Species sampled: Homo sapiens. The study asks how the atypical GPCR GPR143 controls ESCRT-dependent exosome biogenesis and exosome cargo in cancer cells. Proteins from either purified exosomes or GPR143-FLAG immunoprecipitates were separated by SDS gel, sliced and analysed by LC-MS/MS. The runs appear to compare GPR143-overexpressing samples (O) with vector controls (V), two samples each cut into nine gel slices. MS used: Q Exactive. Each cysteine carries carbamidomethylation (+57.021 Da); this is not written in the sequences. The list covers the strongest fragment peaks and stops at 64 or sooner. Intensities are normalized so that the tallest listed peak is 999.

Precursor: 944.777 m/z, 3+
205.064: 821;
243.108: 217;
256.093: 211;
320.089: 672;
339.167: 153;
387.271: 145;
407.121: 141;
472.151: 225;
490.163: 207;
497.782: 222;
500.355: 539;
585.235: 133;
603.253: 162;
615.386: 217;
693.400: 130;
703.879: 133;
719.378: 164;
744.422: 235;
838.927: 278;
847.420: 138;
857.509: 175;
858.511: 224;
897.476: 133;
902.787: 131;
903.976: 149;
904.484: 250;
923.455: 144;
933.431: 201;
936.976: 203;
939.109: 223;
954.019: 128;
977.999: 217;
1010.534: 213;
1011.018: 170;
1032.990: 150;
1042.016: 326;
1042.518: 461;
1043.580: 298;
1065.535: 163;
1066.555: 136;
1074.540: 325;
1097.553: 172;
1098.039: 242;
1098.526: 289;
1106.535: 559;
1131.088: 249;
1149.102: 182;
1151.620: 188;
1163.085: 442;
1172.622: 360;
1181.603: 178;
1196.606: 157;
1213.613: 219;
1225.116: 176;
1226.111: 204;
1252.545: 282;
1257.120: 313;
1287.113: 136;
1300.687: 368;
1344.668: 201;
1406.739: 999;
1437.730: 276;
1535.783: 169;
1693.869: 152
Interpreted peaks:
ion	m/z
y3+	387.271
y4+	500.355
y5+	615.386
y6+	744.422
y7+	857.509
y8+	1043.580
y9+	1172.622
y10+	1300.687
y11+	1437.730
y11++	719.378
y13+	1693.869
y14++	903.976
y16++	1042.016
y17++	1106.535
y18++	1163.085
y19++	1213.613
y20++	1257.120
b2+	205.064
b3+	320.089
b4+	407.121
y13-NH3++	838.927
y17-CH4SO++	1074.540
y18-CH4SO++	1131.088
y19-CH4SO++	1181.603
y20-CH4SO++	1225.116
b3-CH4SO+	256.093
b5-H2O+	490.163
precursor-CH4SO+++	923.455
precursor-NH3+++	939.109
y14++ 13C	904.484
y16++ 13C	1042.518
Interpretation: M(+15.99)GDSTLEEM(+15.99)IQQHQEWLEDLVIR
Match confidence: 99%
Other candidates: nothing close
Mods: oxidation on M1 and oxidation on M9
Molecular formula: C120H190N32O43S2
Share of listed intensity explained: 58%
Bonds covered: 17 of 22
Protein's organism: Homo sapiens
Order taken from the database: M1-G2, E8-M9, V21-R23